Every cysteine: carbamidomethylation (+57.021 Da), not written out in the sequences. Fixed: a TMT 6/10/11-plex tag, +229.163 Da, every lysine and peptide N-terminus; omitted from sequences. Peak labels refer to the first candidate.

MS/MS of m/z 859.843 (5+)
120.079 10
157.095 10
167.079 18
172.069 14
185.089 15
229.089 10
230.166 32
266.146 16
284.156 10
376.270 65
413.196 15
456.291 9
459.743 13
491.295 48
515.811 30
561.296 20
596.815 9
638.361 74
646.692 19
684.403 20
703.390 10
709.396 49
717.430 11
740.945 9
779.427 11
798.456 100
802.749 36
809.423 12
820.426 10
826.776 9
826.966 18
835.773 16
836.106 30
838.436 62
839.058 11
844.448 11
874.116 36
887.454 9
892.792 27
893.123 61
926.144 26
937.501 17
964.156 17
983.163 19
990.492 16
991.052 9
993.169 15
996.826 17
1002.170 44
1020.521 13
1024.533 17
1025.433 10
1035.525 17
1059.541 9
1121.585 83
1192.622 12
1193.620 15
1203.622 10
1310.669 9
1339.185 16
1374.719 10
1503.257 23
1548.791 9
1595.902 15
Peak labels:
376.270,y1
491.295,y2
638.361,y3
709.396,y4
838.436,y5
937.501,y6
1024.533,y7
1121.585,y8
561.296,y8++
1192.622,y9
596.815,y9++
456.291,b6++
684.403,b11++
740.945,b12++
1595.902,b13
798.456,b13++
826.966,b14++
1203.622,b21++
802.749,b21+++
835.773,b22+++
1310.669,b23++
874.116,b23+++
1339.185,b24++
893.123,b24+++
926.144,b25+++
964.156,b26+++
983.163,b27+++
1002.170,b28+++
820.426,y5-H2O
157.095,internal GV
167.079,internal PS-H2O
172.069,internal NG
185.089,internal PS
229.089,internal NGG
266.146,internal PSV-H2O
284.156,internal PSV
413.196,internal PSVE
120.079,imm F
230.166,whole tag
836.106,b22+++ 13C
1193.620,y9 13C
Sequences that fit:
  AVIRLEQLSAGLDGPPRGCGEVN[+0.9840]GVNGGVAPSVEAFDK | 85%
  AVIRLEQLSAGLDGPPR[+0.9840]GCGEVNGVNGGVAPSVEAFDK | 5%
Too few site-determining ions to place the modification firmly.
Modified residues: deamidation on N23
Theoretical neutral mass: 4294.2422 Da
Intensity explained: 78%
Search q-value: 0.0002
Source protein: Adenylyl cyclase-associated protein 2 (Cap2, Q9CYT6)
Location: 14-51
Precursor neutral mass: 4294.179 Da
Residues the ladder does not order: A1-E6, Q7-G11, P15-E21

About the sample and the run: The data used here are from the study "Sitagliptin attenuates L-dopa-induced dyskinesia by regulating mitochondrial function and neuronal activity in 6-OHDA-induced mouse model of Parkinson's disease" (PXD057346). Sample species: Mus musculus. Proteolysis was carried out with trypsin. The spectra come from Orbitrap Exploris 240, and fragmentation was by HCD.